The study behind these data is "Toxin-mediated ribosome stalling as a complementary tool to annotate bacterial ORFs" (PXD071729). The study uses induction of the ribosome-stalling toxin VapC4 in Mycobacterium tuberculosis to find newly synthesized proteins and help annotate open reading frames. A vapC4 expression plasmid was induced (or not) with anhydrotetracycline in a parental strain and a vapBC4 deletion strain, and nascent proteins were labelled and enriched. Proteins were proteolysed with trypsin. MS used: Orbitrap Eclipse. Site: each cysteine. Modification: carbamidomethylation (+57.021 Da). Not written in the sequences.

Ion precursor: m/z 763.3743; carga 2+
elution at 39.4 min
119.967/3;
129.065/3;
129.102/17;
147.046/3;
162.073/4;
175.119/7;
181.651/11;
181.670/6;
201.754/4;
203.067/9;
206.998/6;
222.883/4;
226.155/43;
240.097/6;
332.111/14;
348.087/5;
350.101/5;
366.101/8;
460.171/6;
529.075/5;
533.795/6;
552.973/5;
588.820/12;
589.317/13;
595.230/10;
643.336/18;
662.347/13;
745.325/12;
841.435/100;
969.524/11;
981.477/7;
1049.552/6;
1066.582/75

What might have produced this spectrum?
* SDEQPKPTPGWQR [99%]

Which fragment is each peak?
y7 at 841.435, y9 at 1066.582, int PK at 226.155, y5 at 643.336, b3 at 332.111, y11²⁺ at 662.347, y10-NH3²⁺ at 589.317, y10-H2O²⁺ at 588.820, y8 at 969.524, b2 at 203.067, y1 at 175.119, y9²⁺ at 533.795, b4 at 460.171, y9-NH3 at 1049.552

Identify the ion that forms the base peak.
Peak at m/z 841.435, assigned y7: the last 7 residues (PTPGWQR), charge 1+.

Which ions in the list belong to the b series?
b2, b3 and b4.